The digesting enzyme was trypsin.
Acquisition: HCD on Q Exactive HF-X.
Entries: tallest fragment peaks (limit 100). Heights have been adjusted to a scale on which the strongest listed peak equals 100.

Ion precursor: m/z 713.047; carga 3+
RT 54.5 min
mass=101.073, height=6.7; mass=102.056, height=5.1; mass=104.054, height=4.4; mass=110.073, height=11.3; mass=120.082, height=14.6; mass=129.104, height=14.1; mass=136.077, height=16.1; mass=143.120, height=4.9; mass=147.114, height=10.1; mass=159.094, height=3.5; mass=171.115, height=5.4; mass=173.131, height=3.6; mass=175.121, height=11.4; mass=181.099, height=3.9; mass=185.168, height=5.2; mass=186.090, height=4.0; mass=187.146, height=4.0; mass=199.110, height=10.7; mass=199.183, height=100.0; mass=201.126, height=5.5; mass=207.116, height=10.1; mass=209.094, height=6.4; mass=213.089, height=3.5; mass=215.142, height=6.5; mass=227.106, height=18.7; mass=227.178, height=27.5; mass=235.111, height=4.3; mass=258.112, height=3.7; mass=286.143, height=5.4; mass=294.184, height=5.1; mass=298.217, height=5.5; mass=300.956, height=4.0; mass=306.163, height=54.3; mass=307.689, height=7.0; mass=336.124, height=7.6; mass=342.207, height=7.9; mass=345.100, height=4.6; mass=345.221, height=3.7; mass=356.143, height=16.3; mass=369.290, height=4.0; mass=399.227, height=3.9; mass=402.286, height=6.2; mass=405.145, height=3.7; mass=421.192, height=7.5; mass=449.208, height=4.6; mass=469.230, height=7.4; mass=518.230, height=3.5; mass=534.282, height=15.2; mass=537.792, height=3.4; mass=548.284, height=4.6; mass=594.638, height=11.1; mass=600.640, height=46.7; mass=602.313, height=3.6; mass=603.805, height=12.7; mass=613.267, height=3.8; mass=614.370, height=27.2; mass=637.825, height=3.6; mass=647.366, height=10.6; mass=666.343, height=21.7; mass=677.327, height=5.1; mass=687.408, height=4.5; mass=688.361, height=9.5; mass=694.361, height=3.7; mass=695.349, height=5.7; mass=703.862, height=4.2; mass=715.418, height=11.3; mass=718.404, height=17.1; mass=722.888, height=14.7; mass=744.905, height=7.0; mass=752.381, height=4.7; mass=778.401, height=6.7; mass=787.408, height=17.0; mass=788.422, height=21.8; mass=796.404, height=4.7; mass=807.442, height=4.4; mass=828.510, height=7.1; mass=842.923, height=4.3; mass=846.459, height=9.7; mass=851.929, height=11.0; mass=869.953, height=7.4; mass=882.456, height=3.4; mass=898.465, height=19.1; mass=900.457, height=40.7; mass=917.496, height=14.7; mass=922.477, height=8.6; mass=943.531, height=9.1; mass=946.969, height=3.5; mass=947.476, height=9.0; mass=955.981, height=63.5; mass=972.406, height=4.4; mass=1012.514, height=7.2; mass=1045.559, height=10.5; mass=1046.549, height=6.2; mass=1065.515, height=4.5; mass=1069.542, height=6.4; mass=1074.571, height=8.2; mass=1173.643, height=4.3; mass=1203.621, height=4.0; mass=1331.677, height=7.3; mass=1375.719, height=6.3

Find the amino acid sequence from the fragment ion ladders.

Neutral precursor mass: 2136.119 Da, from m/z 713.047 at charge 3+.

y series read C-terminus first; origin at water plus a proton (19.018):
y1 175.121: +156.103 = R
y2 306.163: +131.042 = M
y3 421.192: +115.029 = D
y4 534.282: +113.090 = L/I
y5 647.366: +113.084 = L/I
y6 718.404: +71.038 = A
y7 846.459: +128.055 = Q
y8 917.496: +71.037 = A
y9 1045.559: +128.063 = Q
y? 1375.719: +330.160 = a gap (residues unknown)
The whole peptide (MH+) lies 761.41 above the last y ion, matching a gap (residues unknown)

b ions in order from the N-terminus, measured from a proton (1.007):
b2 227.178: +226.171 = tentatively L/I + L/I
b3 342.207: +115.029 = D
b4 399.227: +57.020 = G

Between the cleavages of b 399.227 and y 1375.719, by the precursor mass: 363.19 = a gap (residues unknown)

From these steps alone: (226.171 Da)DG(363.19 Da)(330.160 Da)QAQALLDMR. L is written for L/I.

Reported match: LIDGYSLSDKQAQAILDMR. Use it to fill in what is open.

The gap of 226.171 is LI, calculated 226.168.
The gap of 363.19 is YSL, calculated 363.179.
The gap of 330.160 is SDK, calculated 330.154.
The peptide's calculated mass is 2136.089 Da.

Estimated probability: 99%
Marked peaks:
* 101.07 = immonium Q
* 104.05 = immonium M
* 136.08 = immonium Y
* 173.13 = internal SL-CO
* 175.12 = y1+
* 199.18 = a2+
* 201.13 = internal SL
* 227.18 = b2+
* 286.14 = internal IDG
* 298.22 = internal AIL
* 306.16 = y2+
* 336.12 = internal DGY
* 342.21 = b3+
* 399.23 = b4+
* 421.19 = y3+
* 449.21 = internal IDGY
* 534.28 = y4+
* 637.83 = b12-NH3++
* 647.37 = y5+
* 688.36 = y12++
* 718.40 = y6+
* 744.91 = y13++
* 788.42 = y14++
* 846.46 = y7+
* 869.95 = y15++
* 898.47 = y16++
* 917.50 = y8+
* 946.97 = y17-H2O++
* 955.98 = y17++
* 1012.51 = y18++
* 1045.56 = y9+
* 1375.72 = y12+